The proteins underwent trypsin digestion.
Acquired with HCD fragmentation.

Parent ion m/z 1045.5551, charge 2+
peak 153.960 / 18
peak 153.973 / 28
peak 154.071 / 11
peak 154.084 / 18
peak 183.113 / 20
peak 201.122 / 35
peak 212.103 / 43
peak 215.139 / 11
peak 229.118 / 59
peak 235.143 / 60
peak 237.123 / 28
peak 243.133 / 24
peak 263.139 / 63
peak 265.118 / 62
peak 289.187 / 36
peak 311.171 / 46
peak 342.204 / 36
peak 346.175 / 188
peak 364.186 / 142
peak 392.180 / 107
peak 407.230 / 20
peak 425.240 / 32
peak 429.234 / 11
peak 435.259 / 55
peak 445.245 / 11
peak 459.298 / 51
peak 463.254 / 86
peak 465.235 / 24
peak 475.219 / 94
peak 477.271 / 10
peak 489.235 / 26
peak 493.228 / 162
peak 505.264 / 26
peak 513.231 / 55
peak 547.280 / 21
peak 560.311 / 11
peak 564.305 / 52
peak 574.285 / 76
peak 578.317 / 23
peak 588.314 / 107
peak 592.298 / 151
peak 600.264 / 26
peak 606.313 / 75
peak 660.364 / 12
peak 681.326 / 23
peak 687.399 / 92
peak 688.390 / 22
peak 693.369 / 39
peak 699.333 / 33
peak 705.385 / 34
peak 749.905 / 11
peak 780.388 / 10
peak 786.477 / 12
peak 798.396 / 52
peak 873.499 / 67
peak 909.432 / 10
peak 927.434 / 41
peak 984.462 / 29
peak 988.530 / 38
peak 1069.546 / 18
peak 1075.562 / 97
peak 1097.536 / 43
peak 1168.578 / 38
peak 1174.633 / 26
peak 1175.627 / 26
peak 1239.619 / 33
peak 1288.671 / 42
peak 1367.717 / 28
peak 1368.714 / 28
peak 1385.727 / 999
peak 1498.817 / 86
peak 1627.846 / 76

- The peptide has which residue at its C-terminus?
  That is lysine (K).

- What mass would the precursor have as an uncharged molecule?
  A neutral mass of 2089.096 Da follows from (m/z − 1.00728) × 2.

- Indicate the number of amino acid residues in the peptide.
  It contains 20 residues.

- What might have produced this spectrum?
  1. VTYVEIPNVSDSVVEGLAAK - very strong

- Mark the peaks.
  183.11 → b2-H2O
201.12 → b2
212.10 → internal PN
215.14 → internal EI-CO
229.12 → internal VE
235.14 → internal YV-CO
237.12 → internal TY-CO
243.13 → internal EI
263.14 → internal YV
265.12 → internal TY
289.19 → y3
311.17 → internal PNV
342.20 → internal VEI
346.18 → b3-H2O
364.19 → b3
392.18 → internal YVE
435.26 → a4
445.25 → b4-H2O
459.30 → y5
463.25 → b4
493.23 → internal TYVE
505.26 → internal YVEI
513.23 → internal PNVSD
564.31 → a5
574.29 → b5-H2O
592.30 → b5
600.26 → internal PNVSDS
687.40 → y7
693.37 → y14(2+)
705.39 → b6
749.91 → y15(2+)
786.48 → y8
873.50 → y9
988.53 → y10
1075.56 → y11
1174.63 → y12
1175.63 → y12 13C
1288.67 → y13
1367.72 → y14-H2O
1368.71 → y14-NH3
1385.73 → y14
1498.82 → y15
1627.85 → y16

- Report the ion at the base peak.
  The peak at m/z 1385.727 is y14: the last 14 residues (PNVSDSVVEGLAAK), charge 1+.

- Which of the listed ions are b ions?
  b2, b3, b4, b5 and b6.

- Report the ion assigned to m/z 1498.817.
  The ion y15 gives the peak at m/z 1498.817; it corresponds to the last 15 residues (IPNVSDSVVEGLAAK), charge 1+.

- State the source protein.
  Uncharacterized protein (Bd0500, Q6MQG8, Bdellovibrio bacteriovorus), residues 56 to 75.